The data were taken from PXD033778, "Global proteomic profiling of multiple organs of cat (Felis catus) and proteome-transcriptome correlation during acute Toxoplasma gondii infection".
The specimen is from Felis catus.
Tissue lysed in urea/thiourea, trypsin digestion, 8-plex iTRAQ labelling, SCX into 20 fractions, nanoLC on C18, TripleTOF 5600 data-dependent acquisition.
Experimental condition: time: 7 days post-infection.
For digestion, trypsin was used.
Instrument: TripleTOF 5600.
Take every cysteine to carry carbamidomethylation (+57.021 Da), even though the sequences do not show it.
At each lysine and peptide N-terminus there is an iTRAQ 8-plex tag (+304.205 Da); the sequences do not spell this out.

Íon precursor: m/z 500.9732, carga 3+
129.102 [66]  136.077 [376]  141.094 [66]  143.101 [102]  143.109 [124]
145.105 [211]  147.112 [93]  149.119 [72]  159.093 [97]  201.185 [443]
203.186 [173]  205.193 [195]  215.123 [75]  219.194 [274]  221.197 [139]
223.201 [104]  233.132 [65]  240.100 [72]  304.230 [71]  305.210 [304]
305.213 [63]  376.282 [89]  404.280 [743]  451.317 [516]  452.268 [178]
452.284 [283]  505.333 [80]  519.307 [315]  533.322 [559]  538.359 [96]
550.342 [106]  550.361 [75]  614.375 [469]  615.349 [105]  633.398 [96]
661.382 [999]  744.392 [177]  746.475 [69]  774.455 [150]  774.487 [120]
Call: VEQLLYK
Est. probability: 99%
Not ruled out: none
Modified residues: only the fixed ones
Mass error: -13.0 ppm
Matched intensity: 46%
Protein: Antigen peptide transporter 1 (TAP1, M3WC96)
Protein positions: 681-687
Observed mass: 1499.898 Da
Assignments: 136.077 immonium Y, 305.213 cleaved tag, 376.282 a1, 404.280 b1, 451.317 y1, 505.333 a2, 533.322 b2, 614.375 y2, 661.382 b3